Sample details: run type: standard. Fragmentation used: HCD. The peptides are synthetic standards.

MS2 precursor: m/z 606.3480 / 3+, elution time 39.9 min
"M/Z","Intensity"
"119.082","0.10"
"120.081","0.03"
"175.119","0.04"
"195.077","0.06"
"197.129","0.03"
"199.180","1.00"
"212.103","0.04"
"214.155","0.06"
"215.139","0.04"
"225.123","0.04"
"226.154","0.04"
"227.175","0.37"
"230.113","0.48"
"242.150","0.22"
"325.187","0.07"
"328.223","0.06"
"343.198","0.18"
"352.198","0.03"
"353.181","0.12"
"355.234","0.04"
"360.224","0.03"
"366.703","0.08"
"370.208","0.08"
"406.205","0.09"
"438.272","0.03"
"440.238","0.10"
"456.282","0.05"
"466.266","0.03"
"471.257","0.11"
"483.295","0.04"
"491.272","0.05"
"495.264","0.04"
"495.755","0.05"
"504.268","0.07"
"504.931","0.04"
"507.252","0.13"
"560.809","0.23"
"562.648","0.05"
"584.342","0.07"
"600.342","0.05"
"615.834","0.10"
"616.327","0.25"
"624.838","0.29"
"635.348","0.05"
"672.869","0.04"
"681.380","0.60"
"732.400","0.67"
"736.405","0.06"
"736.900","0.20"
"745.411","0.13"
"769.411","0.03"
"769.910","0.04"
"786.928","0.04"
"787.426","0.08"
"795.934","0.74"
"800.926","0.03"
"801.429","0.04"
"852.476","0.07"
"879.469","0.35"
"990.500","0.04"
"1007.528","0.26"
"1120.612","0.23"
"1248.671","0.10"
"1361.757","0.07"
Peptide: IITQLQLQFPKTGSSR
Reliability: 99%
Mods: none
Chemical formula: C81H137N23O24
Precursor error: +0.8 ppm
Explained intensity: 91%
Measured neutral mass: 1816.022 Da
Order not shown by the fragments: G13-S15
Marked peaks:
m/z 120.081: imm(F)
m/z 175.119: y1
m/z 197.129: internal IT-H2O
m/z 199.180: a2
m/z 212.103: internal TQ-H2O
m/z 214.155: internal QL-CO
m/z 215.139: internal IT
m/z 226.154: internal PK
m/z 227.175: b2
m/z 230.113: internal TQ
m/z 242.150: internal QL
m/z 325.187: internal ITQ-H2O
m/z 328.223: b3
m/z 343.198: internal ITQ
m/z 355.234: internal LQL
m/z 366.703: y7++
m/z 370.208: internal QLQ
m/z 406.205: y4
m/z 438.272: b4-H2O
m/z 440.238: y8++
m/z 456.282: b4
m/z 471.257: internal TQLQ
m/z 483.295: internal QLQL
m/z 495.264: y9-H2O++
m/z 495.755: y9-NH3++
m/z 504.268: y9++
m/z 507.252: y5
m/z 560.809: y10++
m/z 600.342: precursor-H2O+++
m/z 615.834: y11-H2O++
m/z 616.327: y11-NH3++
m/z 624.838: y11++
m/z 635.348: y6
m/z 672.869: y12-NH3++
m/z 681.380: y12++
m/z 732.400: y7
m/z 736.405: y13-H2O++
m/z 736.900: y13-NH3++
m/z 745.411: y13++
m/z 786.928: y14-H2O++
m/z 787.426: y14-NH3++
m/z 795.934: y14++
m/z 852.476: y15++
m/z 879.469: y8
m/z 990.500: y9-NH3
m/z 1007.528: y9
m/z 1120.612: y10
m/z 1248.671: y11
m/z 1361.757: y12